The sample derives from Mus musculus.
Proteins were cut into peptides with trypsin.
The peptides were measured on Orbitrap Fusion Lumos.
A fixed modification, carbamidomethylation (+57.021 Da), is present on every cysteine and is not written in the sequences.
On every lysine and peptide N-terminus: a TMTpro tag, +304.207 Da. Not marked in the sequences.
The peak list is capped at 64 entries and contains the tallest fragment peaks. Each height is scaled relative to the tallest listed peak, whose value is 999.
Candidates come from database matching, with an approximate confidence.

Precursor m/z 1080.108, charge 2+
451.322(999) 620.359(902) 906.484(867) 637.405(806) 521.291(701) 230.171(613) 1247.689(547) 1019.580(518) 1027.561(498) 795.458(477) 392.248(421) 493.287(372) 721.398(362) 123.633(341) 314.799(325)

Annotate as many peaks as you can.
y1 +K (451.322) | y2 +W (637.405) | y5 +DFQ (1027.561) | b1 +S (392.248) | b2 +E (521.291) | b3 +V (620.359) | b4 +T (721.398) | b6 +GQ (906.484) | b7 +L (1019.580) | b9 +ID (1247.689) | a2 (493.287)

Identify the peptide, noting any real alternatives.
#1 SEVTGQLIDFQWK: secure, 99%

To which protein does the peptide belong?
COMM domain-containing protein 6 (Commd6, Q3V4B5), residues 15 to 27.

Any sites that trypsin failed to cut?
Count: 0.